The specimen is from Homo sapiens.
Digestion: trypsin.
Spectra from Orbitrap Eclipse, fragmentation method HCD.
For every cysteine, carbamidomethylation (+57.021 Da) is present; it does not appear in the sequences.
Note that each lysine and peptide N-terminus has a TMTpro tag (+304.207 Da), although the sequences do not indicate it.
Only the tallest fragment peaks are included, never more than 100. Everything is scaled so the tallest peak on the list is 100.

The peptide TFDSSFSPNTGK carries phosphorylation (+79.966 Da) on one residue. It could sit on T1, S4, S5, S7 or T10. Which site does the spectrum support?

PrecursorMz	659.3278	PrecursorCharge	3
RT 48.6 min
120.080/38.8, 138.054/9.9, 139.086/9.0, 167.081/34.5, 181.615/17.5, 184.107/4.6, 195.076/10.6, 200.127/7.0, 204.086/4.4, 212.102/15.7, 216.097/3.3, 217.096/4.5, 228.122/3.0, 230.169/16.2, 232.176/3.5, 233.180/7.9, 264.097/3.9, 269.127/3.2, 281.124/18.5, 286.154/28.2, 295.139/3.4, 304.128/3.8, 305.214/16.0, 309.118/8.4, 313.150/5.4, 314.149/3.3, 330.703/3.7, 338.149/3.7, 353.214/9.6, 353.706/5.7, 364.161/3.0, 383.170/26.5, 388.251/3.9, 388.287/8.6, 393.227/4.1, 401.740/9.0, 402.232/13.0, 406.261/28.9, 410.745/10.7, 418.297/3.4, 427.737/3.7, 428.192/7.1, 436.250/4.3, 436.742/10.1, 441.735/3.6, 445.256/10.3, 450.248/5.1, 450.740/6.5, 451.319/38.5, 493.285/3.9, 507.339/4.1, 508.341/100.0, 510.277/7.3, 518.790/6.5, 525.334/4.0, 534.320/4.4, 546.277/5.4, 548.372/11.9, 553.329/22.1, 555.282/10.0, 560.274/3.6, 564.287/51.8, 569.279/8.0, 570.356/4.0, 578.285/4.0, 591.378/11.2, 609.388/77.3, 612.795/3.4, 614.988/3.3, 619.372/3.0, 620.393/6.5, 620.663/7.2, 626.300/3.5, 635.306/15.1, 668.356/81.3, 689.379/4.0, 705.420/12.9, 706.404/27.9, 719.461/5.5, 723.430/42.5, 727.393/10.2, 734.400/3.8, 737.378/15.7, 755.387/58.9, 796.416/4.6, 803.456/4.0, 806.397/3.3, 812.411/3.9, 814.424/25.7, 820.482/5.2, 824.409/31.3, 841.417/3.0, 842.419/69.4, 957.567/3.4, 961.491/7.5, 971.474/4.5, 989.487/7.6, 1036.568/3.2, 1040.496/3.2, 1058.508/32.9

Ion evidence (b5 at 842.419 and b6 at 989.487) fits S7, not S5. The modification must be on S7, not on S4, to fit b4 at 755.387, b5 at 842.419 and b6 at 989.487. S7 accounts for y5++ at 410.745, y3 at 609.388 and y4 at 723.430, which T10 cannot do. The residue carrying it is S7: TFDSSFS[Phospho]PNTGK.

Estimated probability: 99%
Fragment matches:
mz,ion
120.080,imm F
184.107,internal-PN-CO
212.102,internal-PN
216.097,internal-NT
295.139,internal-PNT-H2O
305.214,whole tag
313.150,internal-PNT
353.214,y4-H2O++
353.706,y4-NH3++
401.740,y5-H2O++
402.232,y5-NH3++
406.261,b1
410.745,y5++
445.256,y6-H3PO4++
451.319,y1
508.341,y2
518.790,y7-H3PO4++
525.334,a2
553.329,b2
591.378,y3-H2O
609.388,y3
668.356,b3
705.420,y4-H2O
706.404,y4-NH3
723.430,y4
727.393,a4
737.378,b4-H2O
755.387,b4
803.456,y5-NH3
814.424,a5
820.482,y5
824.409,b5-H2O
842.419,b5
961.491,a6
971.474,b6-H2O
989.487,b6
1036.568,y7-H3PO4
1058.508,b7-H3PO4